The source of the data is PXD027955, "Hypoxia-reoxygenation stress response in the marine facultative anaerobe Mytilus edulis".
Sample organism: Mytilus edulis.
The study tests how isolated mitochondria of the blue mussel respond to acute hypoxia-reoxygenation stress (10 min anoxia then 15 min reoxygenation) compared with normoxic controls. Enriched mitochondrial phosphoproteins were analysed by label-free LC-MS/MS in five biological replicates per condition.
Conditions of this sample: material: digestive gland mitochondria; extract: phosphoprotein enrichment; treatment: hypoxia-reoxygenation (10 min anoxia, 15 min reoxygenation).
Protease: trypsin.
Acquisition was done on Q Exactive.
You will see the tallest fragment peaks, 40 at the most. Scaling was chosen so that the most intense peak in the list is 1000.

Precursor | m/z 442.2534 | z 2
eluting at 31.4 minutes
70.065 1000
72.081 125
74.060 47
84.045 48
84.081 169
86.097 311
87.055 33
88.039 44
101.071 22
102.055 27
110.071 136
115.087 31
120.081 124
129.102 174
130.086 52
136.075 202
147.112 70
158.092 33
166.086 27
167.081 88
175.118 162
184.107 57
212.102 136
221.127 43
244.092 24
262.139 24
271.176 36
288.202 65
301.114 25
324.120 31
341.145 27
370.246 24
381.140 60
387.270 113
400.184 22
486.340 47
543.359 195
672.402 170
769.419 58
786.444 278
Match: PNEGVVIR (confidence 99%)
Chemical formula: C38H66N12O12
Calculated mass: 882.4923 Da
Backbone bonds with an ion: 7 of 7
Observed mass: 882.492 Da
Order taken from the database: none
Peak identities: 70.065 imm P | 86.097 imm L/I | 786.444 y7 | 543.359 y5 | 672.402 y6 | 175.118 y1 | 212.102 b2 | 72.081 imm V | 387.270 y3 | 288.202 y2 | 381.140 b4-NH3 | 769.419 y7-NH3 | 184.107 a2 | 84.045 imm E-H2O | 486.340 y4 | 271.176 y2-NH3 | 158.092 y1-NH3 | 87.055 imm N | 324.120 b3-NH3 | 102.055 imm E | 341.145 b3 | 301.114 int. NEG | 244.092 int. NE | 370.246 y3-NH3 | 400.184 int. NEGV